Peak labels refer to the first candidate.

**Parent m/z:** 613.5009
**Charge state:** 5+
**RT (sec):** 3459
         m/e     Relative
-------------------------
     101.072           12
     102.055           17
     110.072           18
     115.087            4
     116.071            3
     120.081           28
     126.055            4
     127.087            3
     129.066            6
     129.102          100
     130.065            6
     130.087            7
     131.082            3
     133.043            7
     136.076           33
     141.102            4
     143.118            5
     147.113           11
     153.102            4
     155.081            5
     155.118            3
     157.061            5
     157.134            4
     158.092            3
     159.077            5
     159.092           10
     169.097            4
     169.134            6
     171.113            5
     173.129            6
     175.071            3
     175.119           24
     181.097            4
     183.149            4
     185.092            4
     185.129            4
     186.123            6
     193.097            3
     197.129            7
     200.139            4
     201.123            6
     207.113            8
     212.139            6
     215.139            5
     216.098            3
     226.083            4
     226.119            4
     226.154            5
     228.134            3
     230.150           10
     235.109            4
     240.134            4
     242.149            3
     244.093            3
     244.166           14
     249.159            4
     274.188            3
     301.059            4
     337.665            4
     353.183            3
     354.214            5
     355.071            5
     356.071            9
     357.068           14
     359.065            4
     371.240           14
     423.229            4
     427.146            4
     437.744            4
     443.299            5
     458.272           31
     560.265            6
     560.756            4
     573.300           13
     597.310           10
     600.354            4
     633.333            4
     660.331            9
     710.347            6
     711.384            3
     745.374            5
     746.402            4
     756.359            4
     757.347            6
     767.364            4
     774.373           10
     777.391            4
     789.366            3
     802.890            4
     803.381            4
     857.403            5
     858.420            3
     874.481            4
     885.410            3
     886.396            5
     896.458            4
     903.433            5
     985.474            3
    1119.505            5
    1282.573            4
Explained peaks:
175.119 y1 +R
274.188 y2 +V
371.240 y3 +P
186.123 y3++
458.272 y4 +S
573.300 y5 +D
660.331 y6 +S
774.373 y7 +N
858.420 y15++
230.150 b2 +TK
756.359 b14++
158.092 y1-NH3
354.214 y3-NH3
757.347 y7-NH3
885.410 y8-H2O
886.396 y8-NH3
212.139 b2-H2O
102.055 imm. E
110.072 imm. H
120.081 imm. F
136.076 imm. Y
Peptide call: TKPPLDHNASATDYKFSSSIENSDSPVR, probability 0.90
PTMs: none
Formula: C131H203N37O48
Bonds covered: 10 of 27
Protein's organism: Homo sapiens

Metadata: Source species: Homo sapiens. The digesting enzyme was trypsin. Fragmentation was done with HCD.